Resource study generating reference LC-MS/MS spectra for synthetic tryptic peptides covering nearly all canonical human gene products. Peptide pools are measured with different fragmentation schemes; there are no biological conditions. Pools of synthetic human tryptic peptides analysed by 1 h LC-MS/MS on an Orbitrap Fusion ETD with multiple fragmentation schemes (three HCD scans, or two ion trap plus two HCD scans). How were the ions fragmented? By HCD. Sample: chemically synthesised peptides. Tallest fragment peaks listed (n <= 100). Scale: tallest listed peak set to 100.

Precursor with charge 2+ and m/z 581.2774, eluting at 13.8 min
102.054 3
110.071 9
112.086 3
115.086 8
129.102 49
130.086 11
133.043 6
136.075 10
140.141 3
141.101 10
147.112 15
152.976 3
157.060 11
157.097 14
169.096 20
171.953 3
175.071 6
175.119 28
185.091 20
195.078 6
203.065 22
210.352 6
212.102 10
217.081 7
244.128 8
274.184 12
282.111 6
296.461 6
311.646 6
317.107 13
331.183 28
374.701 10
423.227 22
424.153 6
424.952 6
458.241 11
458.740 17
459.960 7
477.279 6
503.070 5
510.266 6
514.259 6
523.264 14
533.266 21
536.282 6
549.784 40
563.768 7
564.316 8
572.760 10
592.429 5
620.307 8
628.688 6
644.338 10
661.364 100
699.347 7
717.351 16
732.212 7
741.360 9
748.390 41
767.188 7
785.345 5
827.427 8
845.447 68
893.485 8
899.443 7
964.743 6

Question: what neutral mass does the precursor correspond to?
1160.540 Da = 2 × (m/z − 1.00728).

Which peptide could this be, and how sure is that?
SDNPSPSSSRK
Certainty: high, 99%

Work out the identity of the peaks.
112.086 (immonium R-NH3) | 129.102 (y1-H2O) | 130.086 (y1-NH3) | 147.112 (y1) | 157.097 (int(PS-CO)) | 175.071 (a2) | 185.091 (int(PS)) | 203.065 (b2) | 212.102 (int(NP)) | 317.107 (b3) | 331.183 (y6^2) | 374.701 (y7^2) | 423.227 (y8^2) | 477.279 (y4) | 564.316 (y5) | 572.760 (p-NH3^2) | 644.338 (y6-NH3) | 661.364 (y6) | 748.390 (y7) | 827.427 (y8-H2O) | 845.447 (y8)

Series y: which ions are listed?
y1, y4, y5, y6, y7 and y8.

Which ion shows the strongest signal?
mz=661.364; ion=y6; description=the last 6 residues (PSSSRK), charge 1+